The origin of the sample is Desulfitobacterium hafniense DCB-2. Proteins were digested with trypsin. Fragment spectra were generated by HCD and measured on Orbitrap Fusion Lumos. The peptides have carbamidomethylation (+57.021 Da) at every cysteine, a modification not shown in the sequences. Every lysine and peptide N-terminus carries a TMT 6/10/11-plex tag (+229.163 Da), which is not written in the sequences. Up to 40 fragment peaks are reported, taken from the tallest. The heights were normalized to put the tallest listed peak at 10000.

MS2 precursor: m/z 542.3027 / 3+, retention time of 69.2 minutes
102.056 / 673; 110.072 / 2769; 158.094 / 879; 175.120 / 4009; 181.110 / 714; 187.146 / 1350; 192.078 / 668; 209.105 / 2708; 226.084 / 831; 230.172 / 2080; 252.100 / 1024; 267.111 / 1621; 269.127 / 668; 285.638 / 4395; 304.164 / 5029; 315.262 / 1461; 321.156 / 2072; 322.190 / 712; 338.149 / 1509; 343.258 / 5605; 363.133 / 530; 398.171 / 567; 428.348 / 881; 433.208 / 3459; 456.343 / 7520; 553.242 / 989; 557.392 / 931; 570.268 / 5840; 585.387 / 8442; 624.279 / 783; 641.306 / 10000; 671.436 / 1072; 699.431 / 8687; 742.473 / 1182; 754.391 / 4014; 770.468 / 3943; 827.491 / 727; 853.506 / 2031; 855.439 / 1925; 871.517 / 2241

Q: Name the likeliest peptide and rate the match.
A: LIENATIAHEER
Conf.: almost certain
Alternatives: nothing close

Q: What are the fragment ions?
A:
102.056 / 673 Imm-E; 110.072 / 2769 Imm-H; 158.094 / 879 y1-NH3; 175.120 / 4009 y1; 181.110 / 714 int. AH-CO; 187.146 / 1350 unassigned; 192.078 / 668 unassigned; 209.105 / 2708 int. AH; 226.084 / 831 unassigned; 230.172 / 2080 whole tag; 252.100 / 1024 unassigned; 267.111 / 1621 int. HE; 269.127 / 668 unassigned; 285.638 / 4395 y4^2; 304.164 / 5029 y2; 315.262 / 1461 a1; 321.156 / 2072 y5^2; 322.190 / 712 int. IAH; 338.149 / 1509 int. AHE; 343.258 / 5605 b1; 363.133 / 530 unassigned; 398.171 / 567 unassigned; 428.348 / 881 a2; 433.208 / 3459 y3; 456.343 / 7520 b2; 553.242 / 989 y4-NH3; 557.392 / 931 a3; 570.268 / 5840 y4; 585.387 / 8442 b3; 624.279 / 783 y5-NH3; 641.306 / 10000 y5; 671.436 / 1072 a4; 699.431 / 8687 b4; 742.473 / 1182 a5; 754.391 / 4014 y6; 770.468 / 3943 b5; 827.491 / 727 unassigned; 853.506 / 2031 b6-H2O; 855.439 / 1925 y7; 871.517 / 2241 b6

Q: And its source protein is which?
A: Hydro-lyase, Fe-S type, tartrate/fumarate subfamily, alpha subunit (Dhaf_4397, B8FVK0), residues 52 to 63.

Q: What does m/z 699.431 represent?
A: mz=699.431; ion=b4; description=the first 4 residues (LIEN), charge 1+

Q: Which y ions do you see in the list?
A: y1, y2, y3, y4, y5, y6 and y7.